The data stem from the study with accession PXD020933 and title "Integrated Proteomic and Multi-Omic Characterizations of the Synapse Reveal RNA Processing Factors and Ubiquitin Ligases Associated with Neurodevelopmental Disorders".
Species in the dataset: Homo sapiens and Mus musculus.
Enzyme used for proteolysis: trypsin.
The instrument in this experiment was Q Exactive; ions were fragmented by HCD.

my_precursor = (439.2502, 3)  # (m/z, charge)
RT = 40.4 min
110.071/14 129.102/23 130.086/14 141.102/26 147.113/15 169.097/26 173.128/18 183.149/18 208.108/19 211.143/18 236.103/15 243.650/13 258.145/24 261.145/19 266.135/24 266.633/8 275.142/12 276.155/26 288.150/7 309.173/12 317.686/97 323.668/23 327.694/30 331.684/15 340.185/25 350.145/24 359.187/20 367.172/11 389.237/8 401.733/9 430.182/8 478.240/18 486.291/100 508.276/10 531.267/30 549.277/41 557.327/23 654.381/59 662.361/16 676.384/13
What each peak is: [(147.113, "y1 +K"), (276.155, "y2 +Q(deam)"), (389.237, "y3 +L"), (486.291, "y4 +P"), (243.650, "y4^2"), (129.102, "y1-H2O"), (130.086, "y1-NH3"), (258.145, "y2-H2O")]
Sequences that fit:
1. KSQDSRKPLQ(deam)K: uncertain
2. SEKSRKPNLEK: outside chance
The fragments do not clearly separate these candidates.